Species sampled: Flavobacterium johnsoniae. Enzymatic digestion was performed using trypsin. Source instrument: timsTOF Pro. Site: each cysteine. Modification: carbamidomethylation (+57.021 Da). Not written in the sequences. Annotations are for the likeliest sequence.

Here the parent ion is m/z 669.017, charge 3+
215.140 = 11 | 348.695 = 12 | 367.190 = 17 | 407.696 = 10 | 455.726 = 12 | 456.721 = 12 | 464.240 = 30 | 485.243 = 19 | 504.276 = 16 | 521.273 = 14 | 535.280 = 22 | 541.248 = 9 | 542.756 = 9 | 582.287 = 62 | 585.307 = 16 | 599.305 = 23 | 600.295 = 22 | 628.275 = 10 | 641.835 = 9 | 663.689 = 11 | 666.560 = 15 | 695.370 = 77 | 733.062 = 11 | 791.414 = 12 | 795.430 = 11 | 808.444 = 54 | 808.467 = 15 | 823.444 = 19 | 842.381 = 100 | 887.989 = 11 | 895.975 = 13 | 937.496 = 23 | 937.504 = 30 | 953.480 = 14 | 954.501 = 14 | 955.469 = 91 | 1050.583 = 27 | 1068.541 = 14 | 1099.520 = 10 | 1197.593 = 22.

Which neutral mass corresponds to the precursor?
By the relation M = (m/z − 1.00728) × 3, M is 2004.029 Da.

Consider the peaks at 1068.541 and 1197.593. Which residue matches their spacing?
Gap of 129.052 observed, consistent with residue mass 129.043 for glutamate (E).

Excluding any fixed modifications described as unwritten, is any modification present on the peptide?
No, none to report.

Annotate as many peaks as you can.
y5 582.29
y6 +L 695.37
y7 +I 808.47
y8 +E 937.50
y9 +L 1050.58
y15^2+ 895.98
y16^2+ +D 953.48
b7 842.38
b8 +I 955.47
b9 +L 1068.54
b10 +E 1197.59
b10^2+ 599.31
internal-LT 215.14

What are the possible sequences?
VDFTHNQILEILTNYGK
P(correct): 0.99
Alternative assignments: none found

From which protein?
alpha-L-fucosidase (BKM63_11305, A0A1J7C937), residues 215 to 231.

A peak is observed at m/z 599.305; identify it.
That's b10^2+ at m/z 599.305, in other words the first 10 residues (VDFTHNQILE), charge 2+.

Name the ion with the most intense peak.
At m/z 842.381 the ion is b7, which denotes the first 7 residues (VDFTHNQ), charge 1+.

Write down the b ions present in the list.
b7, b8, b9 and b10.